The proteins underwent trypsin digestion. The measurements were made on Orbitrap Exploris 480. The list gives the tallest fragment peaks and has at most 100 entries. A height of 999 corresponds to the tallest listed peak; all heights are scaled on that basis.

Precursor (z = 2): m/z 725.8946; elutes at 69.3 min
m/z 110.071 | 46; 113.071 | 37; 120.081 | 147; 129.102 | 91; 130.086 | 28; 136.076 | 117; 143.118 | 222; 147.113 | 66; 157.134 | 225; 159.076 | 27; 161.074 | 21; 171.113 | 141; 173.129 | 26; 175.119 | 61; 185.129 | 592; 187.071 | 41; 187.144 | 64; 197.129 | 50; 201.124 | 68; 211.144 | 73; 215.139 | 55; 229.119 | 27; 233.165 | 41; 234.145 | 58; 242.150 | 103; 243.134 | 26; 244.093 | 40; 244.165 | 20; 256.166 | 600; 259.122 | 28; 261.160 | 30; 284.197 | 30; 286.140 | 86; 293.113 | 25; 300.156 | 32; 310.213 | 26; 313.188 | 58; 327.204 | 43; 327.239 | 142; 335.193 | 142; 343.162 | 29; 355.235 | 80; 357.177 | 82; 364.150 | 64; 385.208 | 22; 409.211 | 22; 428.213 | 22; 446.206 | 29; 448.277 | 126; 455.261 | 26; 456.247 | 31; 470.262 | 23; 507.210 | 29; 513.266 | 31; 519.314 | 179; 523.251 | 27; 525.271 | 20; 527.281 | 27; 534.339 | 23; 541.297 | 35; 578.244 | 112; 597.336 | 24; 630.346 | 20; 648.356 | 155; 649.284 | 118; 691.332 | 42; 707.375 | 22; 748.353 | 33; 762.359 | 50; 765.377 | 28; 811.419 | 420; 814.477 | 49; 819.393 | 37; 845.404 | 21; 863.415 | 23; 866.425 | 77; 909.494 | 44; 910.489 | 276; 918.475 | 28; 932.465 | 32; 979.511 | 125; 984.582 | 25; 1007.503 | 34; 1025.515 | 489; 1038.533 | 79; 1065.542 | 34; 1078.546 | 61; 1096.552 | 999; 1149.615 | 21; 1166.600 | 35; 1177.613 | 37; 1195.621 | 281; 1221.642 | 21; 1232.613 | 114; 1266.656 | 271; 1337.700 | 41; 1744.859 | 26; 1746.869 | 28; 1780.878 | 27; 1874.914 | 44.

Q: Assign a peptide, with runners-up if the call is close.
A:
  LAAVADVYEALTSK (0.99)

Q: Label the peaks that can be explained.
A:
1096.552: y10
256.166: b3
185.129: b2
1025.515: y9
811.419: y7
1195.621: y11
910.489: y8
1266.656: y12
157.134: a2
143.118: int AV-CO
519.314: y5
648.356: y6
327.239: a4
335.193: y3
171.113: int AV
448.277: y4
136.076: imm(Y)
242.150: int AAV
129.102: y1-H2O
286.140: int VAD
357.177: int AVAD
355.235: b4
147.113: y1
187.144: int LT-CO
364.150: int YEA
1078.546: y10-H2O
313.188: int AAVA
234.145: y2
215.139: int LT
197.129: int LT-H2O
1337.700: y13
187.071: int AD
1177.613: y11-H2O
541.297: b6
1007.503: y9-H2O
932.465: b9
513.266: y9²⁺
507.210: int DVYE
130.086: y1-NH3
159.076: int AD-CO
293.113: int YE
385.208: int VADV
630.346: y6-H2O